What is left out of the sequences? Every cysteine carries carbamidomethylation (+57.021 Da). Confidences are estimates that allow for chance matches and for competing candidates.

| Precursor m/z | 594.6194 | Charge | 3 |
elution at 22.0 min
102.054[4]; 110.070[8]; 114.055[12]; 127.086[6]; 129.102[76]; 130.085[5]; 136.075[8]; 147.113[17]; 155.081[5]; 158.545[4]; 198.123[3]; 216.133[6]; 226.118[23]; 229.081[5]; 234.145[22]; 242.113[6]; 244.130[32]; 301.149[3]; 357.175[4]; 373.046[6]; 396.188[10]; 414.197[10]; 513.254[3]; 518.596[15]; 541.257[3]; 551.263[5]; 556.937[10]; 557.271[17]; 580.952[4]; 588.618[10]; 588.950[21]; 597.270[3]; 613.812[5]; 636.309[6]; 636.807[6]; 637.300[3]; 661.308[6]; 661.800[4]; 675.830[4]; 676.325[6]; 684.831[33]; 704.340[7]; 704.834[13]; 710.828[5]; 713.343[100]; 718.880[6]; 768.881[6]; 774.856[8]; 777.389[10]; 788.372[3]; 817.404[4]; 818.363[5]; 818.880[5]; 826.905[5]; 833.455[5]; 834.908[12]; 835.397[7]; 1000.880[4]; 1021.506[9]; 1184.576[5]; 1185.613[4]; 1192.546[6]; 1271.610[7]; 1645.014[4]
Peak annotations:
| m/z | ion |
|---|---|
| 147.113 | y1 +K |
| 234.145 | y2 +S |
| 833.455 | y7 |
| 1021.506 | y9 +GM |
| 1184.576 | y10 +Y |
| 1271.610 | y11 +S |
| 636.309 | y11^2+ |
| 684.831 | y12^2+ +P |
| 713.343 | y13^2+ +G |
| 777.389 | y14^2+ +K |
| 518.596 | y14^3+ |
| 1192.546 | b11 |
| 661.308 | b12^2+ +E |
| 710.828 | b13^2+ +V |
| 774.856 | b14^2+ +Q |
| 129.102 | y1-H2O |
| 130.085 | y1-NH3 |
| 216.133 | y2-H2O |
| 675.830 | y12-H2O^2+ |
| 676.325 | y12-NH3^2+ |
| 704.340 | y13-H2O^2+ |
| 704.834 | y13-NH3^2+ |
| 768.881 | y14-NH3^2+ |
| 588.618 | precursor-H2O^3+ |
| 588.950 | precursor-NH3^3+ |
| 127.086 | int(GP-CO) |
| 155.081 | int(GP) |
| 242.113 | int(GPS) |
| 357.175 | int(EVQ) |
| 102.054 | imm(E) |
| 136.075 | imm(Y) |
| 636.807 | y11^2+ isotope |
Top hit: [Carbamyl]-ANKGPSYGMSREVQSK (confidence 90%)
Error: -9.1 ppm
Matched intensity: 66%
Cleavages seen: 12 of 15
Protein: Transgelin (TAGLN, Q01995)
Measured neutral mass: 1780.836 Da
Order taken from the database: A1-N2, G8-M9, S10-R11

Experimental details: The sample analysed here came from Homo sapiens. The proteins were cleaved with trypsin. Fragmentation: HCD.